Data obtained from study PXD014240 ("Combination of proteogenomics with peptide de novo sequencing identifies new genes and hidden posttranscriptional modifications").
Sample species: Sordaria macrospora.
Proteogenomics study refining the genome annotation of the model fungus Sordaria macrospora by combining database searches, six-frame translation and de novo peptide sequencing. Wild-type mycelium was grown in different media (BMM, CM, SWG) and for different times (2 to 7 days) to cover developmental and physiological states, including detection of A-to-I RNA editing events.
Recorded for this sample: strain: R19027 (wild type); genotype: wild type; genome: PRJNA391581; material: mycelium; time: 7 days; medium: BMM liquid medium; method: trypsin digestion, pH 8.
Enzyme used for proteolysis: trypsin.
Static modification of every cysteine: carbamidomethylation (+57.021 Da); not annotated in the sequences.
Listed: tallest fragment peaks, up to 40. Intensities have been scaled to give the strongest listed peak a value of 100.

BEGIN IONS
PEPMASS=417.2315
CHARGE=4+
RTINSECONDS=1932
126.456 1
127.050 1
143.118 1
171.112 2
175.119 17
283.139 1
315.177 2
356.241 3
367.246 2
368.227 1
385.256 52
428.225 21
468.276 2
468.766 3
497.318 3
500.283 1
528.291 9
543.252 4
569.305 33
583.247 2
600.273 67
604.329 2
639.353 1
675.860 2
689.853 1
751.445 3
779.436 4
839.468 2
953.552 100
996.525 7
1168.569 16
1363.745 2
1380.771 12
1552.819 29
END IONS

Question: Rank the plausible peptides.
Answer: IGDGVRDPSLRDPLR
Estimated probability: 0.99
Not ruled out: nothing close

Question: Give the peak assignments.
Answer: 175.119 is y1 | 385.256 is y3 | 500.283 is y4 | 953.552 is y8 | 1380.771 is y12 | 1552.819 is y14 | 171.112 is b2 | 689.853 is b13++ | 367.246 is y3-H2O | 368.227 is y3-NH3 | 639.353 is y5-NH3 | 839.468 is y7-NH3 | 468.276 is y8-H2O++ | 468.766 is y8-NH3++ | 604.329 is y10-NH3++ | 1363.745 is y12-NH3 | 143.118 is a2 | 428.225 is internal DGVR | 569.305 is internal PSLRD

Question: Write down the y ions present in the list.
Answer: y1, y3, y4, y8, y12 and y14.

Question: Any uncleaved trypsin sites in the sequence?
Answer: Missed after R6 and R11; count 2.